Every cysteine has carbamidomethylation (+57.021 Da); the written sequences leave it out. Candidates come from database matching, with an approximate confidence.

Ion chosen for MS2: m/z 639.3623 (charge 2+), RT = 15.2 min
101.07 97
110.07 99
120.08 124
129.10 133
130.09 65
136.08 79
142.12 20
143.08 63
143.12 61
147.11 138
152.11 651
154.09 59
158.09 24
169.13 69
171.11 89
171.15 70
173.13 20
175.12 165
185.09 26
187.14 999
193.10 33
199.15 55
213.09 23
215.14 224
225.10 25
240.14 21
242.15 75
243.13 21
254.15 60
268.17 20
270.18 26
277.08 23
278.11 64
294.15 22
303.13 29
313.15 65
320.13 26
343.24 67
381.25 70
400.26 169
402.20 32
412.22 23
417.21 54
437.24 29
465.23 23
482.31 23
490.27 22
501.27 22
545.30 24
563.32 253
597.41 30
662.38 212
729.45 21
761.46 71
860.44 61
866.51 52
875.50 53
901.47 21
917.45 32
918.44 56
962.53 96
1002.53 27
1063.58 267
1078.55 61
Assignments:
187.14 a2
1063.58 y9
563.32 y4
215.14 b2
662.38 y5
400.26 y3
147.11 y1
129.10 y1-H2O
962.53 y8
136.08 imm(Y)
761.46 y6
171.15 int. VV-CO
343.24 y2
130.09 y1-NH3
860.44 b8-H2O
254.15 int. GK(+68.03)
199.15 int. VV
417.21 int. YGK(+68.03)
875.50 y7
402.20 int. TSNV
303.13 int. TSN
What it could be:
* TITSNVVYGK(+68.03)K: high, 90%
Modifications: crotonylation on K10 | Molecular formula: C58H96N14O18 | Share of listed intensity explained: 56% | Cleavages seen: 9 of 10 | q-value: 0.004 | Protein match: Formate acetyltransferase 1 (pflB, P09373) | Position in protein: 606-616 | Neutral mass: 1276.710 Da | Stretches of unproven order: T1-I2

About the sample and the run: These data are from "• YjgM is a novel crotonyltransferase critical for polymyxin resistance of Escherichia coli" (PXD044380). Sample species: Escherichia coli. The study asks whether lysine crotonylation occurs in Escherichia coli and how the crotonyltransferase YjgM affects polymyxin resistance through crotonylation of PmrA. Crotonylated peptides were enriched from whole-cell protein digests and analysed by LC-MS/MS. Only one wild-type run is deposited here. Conditions of this sample: material: whole-cell protein; genotype: wild type; extract: crotonyl-lysine peptide enrichment. Protease used: trypsin. Instrument: Q Exactive (fragmentation by HCD).